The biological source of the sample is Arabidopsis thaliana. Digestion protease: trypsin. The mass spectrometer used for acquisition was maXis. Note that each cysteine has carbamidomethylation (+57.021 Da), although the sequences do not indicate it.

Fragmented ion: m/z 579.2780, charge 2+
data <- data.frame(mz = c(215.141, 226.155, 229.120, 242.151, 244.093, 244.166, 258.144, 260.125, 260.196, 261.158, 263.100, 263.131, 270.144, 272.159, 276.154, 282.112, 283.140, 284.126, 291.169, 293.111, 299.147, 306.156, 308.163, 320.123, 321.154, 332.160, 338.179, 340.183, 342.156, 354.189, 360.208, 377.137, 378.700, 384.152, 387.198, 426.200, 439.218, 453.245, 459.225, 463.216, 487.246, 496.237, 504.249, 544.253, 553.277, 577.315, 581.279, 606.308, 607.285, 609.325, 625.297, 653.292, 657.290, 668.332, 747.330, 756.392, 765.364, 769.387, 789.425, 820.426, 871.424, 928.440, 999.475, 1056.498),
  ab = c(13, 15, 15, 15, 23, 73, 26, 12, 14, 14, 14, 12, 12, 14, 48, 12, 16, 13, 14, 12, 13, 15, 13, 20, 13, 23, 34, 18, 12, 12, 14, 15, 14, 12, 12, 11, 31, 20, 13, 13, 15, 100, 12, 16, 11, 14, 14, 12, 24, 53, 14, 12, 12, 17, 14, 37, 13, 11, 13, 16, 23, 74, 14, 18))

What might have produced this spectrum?
TGAGDFLGYEK
Probability correct: 99%
Could also be: none close

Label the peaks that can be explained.
y2 = 276.154 | y3 = 439.218 | y4 = 496.237 | y5 = 609.325 | y6 = 756.392 | y6++ = 378.700 | y7 = 871.424 | y8 = 928.440 | y9 = 999.475 | y10 = 1056.498 | y2-H2O = 258.144 | b5-H2O = 384.152 | int(AGD) = 244.093 | int(GDF) = 320.123 | int(LGYE) = 463.216